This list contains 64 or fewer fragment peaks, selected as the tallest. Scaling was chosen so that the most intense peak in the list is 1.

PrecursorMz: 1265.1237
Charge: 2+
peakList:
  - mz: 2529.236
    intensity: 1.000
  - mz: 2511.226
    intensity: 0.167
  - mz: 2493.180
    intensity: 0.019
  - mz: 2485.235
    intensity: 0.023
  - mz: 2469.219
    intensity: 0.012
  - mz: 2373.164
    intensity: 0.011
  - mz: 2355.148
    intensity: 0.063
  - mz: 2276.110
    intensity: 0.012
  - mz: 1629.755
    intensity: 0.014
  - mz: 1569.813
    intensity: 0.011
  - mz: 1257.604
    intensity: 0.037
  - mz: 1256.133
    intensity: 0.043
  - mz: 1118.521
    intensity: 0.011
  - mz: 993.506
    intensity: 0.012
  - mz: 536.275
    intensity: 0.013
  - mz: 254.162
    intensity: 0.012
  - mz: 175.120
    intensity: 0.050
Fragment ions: 175.12 (y1), 254.16 (b2), 536.28 (b5-NH3), 993.51 (y9), 1256.13 (precursor-H2O(2+)), 1629.76 (y15), 2276.11 (y21), 2355.15 (b22), 2373.16 (y22)
Matches: {"RPAEVLSFPSGHEETLAPASYDR": "60%", "other": "40%"}
Observed mass: 2528.233 Da

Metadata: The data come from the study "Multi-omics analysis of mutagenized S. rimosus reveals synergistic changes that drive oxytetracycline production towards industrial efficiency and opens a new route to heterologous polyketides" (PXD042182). organism=Streptomyces rimosus subsp. rimosus. Cleavage enzyme: trypsin. Instrument of acquisition: Q Exactive HF. These are deconvoluted peaks, so an ion of higher charge, the precursor included, can appear at its 1+ m/z.